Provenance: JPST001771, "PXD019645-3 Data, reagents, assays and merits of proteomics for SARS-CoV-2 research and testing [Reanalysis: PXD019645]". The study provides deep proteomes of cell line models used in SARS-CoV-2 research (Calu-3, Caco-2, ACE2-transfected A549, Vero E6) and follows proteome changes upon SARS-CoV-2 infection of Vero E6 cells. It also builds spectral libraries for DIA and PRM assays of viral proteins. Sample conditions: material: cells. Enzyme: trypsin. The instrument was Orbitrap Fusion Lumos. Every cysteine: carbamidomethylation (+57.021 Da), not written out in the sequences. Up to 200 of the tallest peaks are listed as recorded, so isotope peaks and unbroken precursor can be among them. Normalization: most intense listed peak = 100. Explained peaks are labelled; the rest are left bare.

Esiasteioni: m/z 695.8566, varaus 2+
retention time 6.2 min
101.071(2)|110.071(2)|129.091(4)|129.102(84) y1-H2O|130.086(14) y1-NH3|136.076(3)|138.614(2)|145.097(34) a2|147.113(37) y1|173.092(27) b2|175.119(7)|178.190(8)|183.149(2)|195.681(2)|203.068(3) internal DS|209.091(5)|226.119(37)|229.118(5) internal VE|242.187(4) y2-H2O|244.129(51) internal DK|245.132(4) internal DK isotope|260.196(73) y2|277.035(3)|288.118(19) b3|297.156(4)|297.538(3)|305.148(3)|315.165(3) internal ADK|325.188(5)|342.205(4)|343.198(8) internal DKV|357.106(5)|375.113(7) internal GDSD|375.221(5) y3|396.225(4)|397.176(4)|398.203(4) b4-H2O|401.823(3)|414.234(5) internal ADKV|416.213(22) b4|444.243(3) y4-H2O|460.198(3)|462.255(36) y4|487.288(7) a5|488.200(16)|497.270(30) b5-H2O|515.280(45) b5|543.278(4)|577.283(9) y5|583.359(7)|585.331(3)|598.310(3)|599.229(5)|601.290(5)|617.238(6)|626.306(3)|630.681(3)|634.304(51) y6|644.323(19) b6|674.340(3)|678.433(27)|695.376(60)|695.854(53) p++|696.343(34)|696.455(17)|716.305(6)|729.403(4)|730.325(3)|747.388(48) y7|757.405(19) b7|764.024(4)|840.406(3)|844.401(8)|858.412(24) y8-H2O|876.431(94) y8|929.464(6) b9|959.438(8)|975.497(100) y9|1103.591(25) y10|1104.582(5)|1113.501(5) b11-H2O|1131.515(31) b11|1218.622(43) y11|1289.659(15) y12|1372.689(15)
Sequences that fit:
1. TADKVELGDSDLK 0.99
Formula: C58H99N15O24; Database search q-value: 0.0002; Measured neutral mass: 1389.699 Da; Order not shown by the fragments: none